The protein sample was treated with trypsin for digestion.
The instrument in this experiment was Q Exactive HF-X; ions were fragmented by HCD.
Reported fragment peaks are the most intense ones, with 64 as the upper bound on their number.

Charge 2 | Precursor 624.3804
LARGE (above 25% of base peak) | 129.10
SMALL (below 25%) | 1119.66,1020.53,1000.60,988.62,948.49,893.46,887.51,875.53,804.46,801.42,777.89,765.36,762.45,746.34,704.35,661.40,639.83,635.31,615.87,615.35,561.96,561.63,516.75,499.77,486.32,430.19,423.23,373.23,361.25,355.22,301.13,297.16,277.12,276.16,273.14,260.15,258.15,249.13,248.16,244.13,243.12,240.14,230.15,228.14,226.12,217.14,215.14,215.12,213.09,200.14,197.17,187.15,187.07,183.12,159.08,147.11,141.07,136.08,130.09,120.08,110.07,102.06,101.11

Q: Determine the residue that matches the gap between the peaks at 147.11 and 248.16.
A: The separation is 101.05, consistent with threonine (T) at residue mass 101.05.

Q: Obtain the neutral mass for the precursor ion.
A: That works out to 1246.746 Da: (m/z − 1.00728) × 2.

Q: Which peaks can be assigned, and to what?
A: 101.11 = a1 | 129.10 = y1-H2O | 130.09 = y1-NH3 | 147.11 = y1 | 230.15 = y2-H2O | 243.12 = b2-NH3 | 248.16 = y2 | 260.15 = b2 | 355.22 = b3-H2O | 361.25 = y3 | 373.23 = b3 | 486.32 = b4 | 615.87 = prec-NH3^2 | 661.40 = y6 | 762.45 = y7 | 875.53 = y8 | 887.51 = b8 | 988.62 = y9 | 1000.60 = b9 | 1119.66 = y10

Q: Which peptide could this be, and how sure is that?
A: KMILTQTALTK
Reliability: 0.99

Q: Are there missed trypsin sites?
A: Count: 1. Location: after K1.

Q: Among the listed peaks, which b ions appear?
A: b2, b3, b4, b8 and b9.